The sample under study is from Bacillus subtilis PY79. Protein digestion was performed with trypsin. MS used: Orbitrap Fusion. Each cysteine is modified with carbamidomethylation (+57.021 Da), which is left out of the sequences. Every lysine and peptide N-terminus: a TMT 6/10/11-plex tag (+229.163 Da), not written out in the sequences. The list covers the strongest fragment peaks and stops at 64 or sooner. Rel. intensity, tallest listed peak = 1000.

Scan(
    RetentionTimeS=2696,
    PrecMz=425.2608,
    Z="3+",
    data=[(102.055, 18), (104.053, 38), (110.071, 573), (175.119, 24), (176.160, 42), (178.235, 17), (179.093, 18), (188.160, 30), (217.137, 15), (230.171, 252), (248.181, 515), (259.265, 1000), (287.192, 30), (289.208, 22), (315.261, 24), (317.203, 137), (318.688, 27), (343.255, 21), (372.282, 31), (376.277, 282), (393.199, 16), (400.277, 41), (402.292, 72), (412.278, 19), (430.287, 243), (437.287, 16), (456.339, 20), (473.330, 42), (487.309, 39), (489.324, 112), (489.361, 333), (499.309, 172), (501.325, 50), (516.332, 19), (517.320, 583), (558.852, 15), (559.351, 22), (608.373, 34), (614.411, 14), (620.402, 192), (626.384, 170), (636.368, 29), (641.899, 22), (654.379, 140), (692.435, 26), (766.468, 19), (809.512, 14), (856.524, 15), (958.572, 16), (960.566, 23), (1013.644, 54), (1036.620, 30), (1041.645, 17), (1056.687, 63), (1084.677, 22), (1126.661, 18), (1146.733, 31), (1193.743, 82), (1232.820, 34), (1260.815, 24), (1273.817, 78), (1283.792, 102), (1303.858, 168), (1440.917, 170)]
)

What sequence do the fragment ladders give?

Precursor neutral mass is 1272.761 Da (m/z 425.2608, charge state 3+).

y ions, from the C-terminus, starting at water plus a proton (19.018):
y1 376.277: +357.259 = K(+229.16)
y2 489.361: +113.084 = L/I
y3 620.402: +131.041 = M
Last y -> MH+ (whole peptide): 653.37 = an open gap

Stepping through the b ions from the N-terminus, beginning from a proton (1.007):
b1 317.203: +316.196 = S with the terminal +229.16
b2 430.287: +113.084 = L/I
b3 517.320: +87.033 = S
b4 654.379: +137.059 = H
Whole peptide (MH+, less water) minus the last b ion: 601.38 = an open gap

The spectrum matches SLSHMLK, whose calculated mass is 1272.763 Da. The steps do not tell L from I, so the letters chosen there are not shown by the ladders.

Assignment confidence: 99%
Assigned peaks: immonium M (104.053), immonium H (110.071), tag ion (230.171), a1 (289.208), b1 (317.203), b4-H2O 2+ (318.688), y1 (376.277), a2 (402.292), b2-H2O (412.278), b2 (430.287), a3 (489.324), y2 (489.361), b3-H2O (499.309), b3 (517.320), y3 (620.402), a4 (626.384), b4-H2O (636.368), b4 (654.379)